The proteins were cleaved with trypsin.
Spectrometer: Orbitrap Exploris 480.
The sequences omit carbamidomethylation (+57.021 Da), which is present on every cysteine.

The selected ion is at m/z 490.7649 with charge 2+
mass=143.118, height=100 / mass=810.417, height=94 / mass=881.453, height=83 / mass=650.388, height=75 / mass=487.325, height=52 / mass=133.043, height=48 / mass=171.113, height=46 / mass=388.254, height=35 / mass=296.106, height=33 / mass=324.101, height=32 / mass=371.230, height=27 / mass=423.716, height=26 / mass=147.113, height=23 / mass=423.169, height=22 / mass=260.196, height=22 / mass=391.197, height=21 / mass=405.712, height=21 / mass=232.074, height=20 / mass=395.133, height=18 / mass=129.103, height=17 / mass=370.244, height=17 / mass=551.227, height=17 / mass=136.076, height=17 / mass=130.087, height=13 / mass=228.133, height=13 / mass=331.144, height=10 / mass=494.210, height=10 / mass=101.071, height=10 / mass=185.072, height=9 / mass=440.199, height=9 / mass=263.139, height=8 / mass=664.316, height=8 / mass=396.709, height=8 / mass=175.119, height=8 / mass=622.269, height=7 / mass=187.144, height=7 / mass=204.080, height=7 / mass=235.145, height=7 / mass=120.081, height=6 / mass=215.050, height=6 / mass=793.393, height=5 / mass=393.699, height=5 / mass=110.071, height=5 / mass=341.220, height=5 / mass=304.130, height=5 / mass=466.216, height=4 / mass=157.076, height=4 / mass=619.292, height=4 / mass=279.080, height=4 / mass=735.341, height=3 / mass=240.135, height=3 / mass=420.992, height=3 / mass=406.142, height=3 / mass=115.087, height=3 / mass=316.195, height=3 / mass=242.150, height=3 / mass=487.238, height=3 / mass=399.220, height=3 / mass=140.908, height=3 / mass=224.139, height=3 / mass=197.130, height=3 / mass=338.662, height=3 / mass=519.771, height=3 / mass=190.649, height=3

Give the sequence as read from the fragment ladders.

Neutral precursor mass: 979.515 Da, from m/z 490.7649 at charge 2+.

Series: y; read from: C-terminus; start: water plus a proton (19.018):
y1 147.113: +128.095 = K
y2 260.196: +113.083 = L/I
y3 388.254: +128.058 = Q
y4 487.325: +99.071 = V
y5 650.388: +163.063 = Y
y6 810.417: +160.029 = C(+57.02)
y7 881.453: +71.036 = A
Intact peptide (MH+) less the final y ion: 99.07 = V

b ions, from the N-terminus, starting at a proton (1.007):
b2 171.113: +170.106 = a gap consistent with A + V, or G + L/I
b3 331.144: +160.031 = C(+57.02)
b4 494.210: +163.066 = Y

So the match is VACYVQLK, and its mass works out to 979.516 Da. The masses do not tell L from I, so that choice is not read from the ladders.

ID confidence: almost certain
Peaks accounted for:
m/z 147.113: y1
m/z 260.196: y2
m/z 388.254: y3
m/z 487.325: y4
m/z 650.388: y5
m/z 810.417: y6
m/z 405.712: y6^2
m/z 881.453: y7
m/z 171.113: b2
m/z 331.144: b3
m/z 494.210: b4
m/z 129.103: y1-18
m/z 130.087: y1-17
m/z 370.244: y3-18
m/z 371.230: y3-17
m/z 793.393: y6-17
m/z 143.118: a2
m/z 204.080: internal-AC-28
m/z 228.133: internal-VQ
m/z 232.074: internal-AC
m/z 235.145: internal-YV-28
m/z 242.150: internal-QL
m/z 263.139: internal-YV
m/z 296.106: internal-CY-28
m/z 324.101: internal-CY
m/z 341.220: internal-VQL
m/z 391.197: internal-YVQ
m/z 423.169: internal-CYV
m/z 551.227: internal-CYVQ
m/z 101.071: imm(Q)
m/z 133.043: imm(C(cam))
m/z 136.076: imm(Y)